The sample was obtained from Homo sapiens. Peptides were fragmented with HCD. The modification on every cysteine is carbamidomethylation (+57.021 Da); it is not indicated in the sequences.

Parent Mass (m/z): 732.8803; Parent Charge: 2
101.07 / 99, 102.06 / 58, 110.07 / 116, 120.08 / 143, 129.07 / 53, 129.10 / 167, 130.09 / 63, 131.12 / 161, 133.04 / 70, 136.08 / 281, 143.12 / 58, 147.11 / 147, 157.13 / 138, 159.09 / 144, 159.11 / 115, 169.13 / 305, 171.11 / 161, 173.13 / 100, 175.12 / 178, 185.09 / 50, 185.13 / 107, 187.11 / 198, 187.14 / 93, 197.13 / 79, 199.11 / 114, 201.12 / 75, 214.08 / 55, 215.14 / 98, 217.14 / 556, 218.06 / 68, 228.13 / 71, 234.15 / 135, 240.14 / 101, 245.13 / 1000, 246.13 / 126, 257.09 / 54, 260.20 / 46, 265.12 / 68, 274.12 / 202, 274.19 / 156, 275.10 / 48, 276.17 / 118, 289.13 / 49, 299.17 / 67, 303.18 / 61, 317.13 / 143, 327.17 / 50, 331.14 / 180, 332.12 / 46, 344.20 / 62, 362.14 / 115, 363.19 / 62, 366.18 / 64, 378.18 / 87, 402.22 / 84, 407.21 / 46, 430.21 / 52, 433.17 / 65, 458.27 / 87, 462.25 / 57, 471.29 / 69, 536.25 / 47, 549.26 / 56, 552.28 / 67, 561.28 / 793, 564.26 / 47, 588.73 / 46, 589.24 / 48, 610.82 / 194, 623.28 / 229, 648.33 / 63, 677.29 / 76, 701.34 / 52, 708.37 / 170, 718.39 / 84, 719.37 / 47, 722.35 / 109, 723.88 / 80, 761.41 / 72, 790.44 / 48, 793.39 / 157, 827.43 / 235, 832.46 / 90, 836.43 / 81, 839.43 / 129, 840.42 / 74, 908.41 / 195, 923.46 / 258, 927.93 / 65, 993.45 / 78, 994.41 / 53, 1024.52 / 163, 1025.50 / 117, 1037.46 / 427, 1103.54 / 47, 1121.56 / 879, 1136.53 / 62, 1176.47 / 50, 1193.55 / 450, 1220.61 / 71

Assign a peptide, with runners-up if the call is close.
LMVPTSQGFTEVR
Assignment confidence: firm, 99%

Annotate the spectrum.
Imm-Q (101.07), Imm-E (102.06), Imm-F (120.08), y1 (175.12), a2 (217.14), b2 (245.13), y2 (274.19), b3 (344.20), y10-H2O^2 (552.28), y10^2 (561.28), y11^2 (610.82), y6 (708.37), precursor-H2O^2 (723.88), y7 (836.43), y8 (923.46), y9 (1024.52), y10 (1121.56)

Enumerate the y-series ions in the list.
y1, y2, y6, y7, y8, y9, y10 and y11.

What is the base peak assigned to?
m/z 245.13 is labelled b2, which refers to the first 2 residues (LM), charge 1+.

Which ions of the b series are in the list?
b2 and b3.

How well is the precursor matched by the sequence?
Calculation gives m/z 732.8794, hence an error of +1.2 ppm.